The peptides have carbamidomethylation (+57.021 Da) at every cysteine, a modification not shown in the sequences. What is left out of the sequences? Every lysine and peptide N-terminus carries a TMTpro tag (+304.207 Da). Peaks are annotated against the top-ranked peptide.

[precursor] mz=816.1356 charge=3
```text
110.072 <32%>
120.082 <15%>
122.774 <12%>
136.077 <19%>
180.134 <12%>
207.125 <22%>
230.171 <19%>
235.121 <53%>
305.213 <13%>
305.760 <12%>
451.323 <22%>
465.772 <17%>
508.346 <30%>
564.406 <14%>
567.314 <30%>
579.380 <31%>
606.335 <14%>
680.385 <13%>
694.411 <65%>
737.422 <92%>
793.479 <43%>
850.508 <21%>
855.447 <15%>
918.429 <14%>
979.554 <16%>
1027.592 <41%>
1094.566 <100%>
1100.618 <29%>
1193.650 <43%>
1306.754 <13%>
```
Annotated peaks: 110.07: imm H, 120.08: imm F, 207.13: internal-PH-CO, 235.12: internal-PH, 451.32: y1, 465.77: y6++, 508.35: y2, 567.31: b2, 579.38: y3, 694.41: y4, 737.42: b4, 793.48: y5, 850.51: b5, 979.55: b6, 1027.59: y7, 1094.57: b7, 1193.65: b8
Best candidate: FDLGLEDVLIPHVDAGK (confidence 99%)
Modified residues: only the fixed ones | Backbone bonds with an ion: 13 of 16 | From protein: Mannosyl-oligosaccharide 1,2-alpha-mannosidase IB (Man1a2, P39098) | Residues: 66-82 | Taxon: Mus musculus

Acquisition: Material from Mus musculus was analysed. Conditions of this sample: material: medial prefrontal cortex. Proteolysis: trypsin. Recorded on Orbitrap Fusion Lumos.